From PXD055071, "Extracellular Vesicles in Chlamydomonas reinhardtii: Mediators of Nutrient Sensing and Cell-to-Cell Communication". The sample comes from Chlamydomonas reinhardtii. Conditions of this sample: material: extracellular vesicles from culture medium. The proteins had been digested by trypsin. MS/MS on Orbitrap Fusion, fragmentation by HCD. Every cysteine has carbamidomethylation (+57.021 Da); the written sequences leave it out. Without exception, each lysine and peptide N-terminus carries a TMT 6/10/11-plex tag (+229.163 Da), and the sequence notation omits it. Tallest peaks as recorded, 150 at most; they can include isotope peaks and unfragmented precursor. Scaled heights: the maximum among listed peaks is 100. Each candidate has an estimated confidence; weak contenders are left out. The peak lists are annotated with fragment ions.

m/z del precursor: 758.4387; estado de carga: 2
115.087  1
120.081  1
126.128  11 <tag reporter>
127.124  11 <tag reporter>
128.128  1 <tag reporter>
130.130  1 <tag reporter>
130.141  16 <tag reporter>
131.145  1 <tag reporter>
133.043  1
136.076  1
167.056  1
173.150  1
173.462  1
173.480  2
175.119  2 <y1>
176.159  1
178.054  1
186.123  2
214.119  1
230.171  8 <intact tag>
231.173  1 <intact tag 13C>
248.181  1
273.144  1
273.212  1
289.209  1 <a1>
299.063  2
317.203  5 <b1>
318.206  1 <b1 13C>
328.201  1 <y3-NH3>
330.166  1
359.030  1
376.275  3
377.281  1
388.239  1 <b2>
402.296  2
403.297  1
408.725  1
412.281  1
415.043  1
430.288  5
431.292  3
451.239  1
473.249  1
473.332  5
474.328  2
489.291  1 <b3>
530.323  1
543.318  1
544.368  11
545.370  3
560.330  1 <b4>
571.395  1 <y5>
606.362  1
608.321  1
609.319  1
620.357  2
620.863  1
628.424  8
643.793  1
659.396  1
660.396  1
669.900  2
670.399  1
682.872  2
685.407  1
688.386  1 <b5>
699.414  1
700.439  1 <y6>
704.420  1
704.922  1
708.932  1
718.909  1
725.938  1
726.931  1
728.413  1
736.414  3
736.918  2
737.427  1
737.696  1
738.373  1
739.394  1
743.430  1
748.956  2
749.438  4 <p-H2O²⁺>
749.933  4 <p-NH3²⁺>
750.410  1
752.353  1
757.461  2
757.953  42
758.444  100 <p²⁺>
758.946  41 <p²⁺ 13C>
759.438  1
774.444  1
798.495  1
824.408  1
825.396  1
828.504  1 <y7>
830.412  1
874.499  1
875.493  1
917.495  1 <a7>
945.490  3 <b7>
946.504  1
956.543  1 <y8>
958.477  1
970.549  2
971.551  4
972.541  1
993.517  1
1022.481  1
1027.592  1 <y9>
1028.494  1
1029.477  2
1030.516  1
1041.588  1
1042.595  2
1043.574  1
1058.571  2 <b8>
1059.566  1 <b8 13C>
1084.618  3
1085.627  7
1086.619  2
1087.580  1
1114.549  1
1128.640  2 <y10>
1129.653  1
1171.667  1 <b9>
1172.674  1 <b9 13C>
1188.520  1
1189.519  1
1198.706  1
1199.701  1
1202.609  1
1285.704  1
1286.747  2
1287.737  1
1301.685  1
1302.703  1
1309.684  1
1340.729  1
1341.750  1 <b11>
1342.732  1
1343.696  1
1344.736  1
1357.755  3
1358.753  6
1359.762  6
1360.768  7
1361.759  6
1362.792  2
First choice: SATAQQELLLGR
Confidence in the match: 0.99
Lower-ranked matches: none found
Elemental formula: C62[13C]4H115N18[15N]O21; Mass error: +0.6 ppm; Matched intensity: 50%; Cleavages seen: 10 of 11; Protein match: PCI domain-containing protein (CHLRE_17g708300v5, A0A2K3CPH2); Protein positions: 49-60; Species: Chlamydomonas reinhardtii; Residues whose order the peaks leave open: L10-G11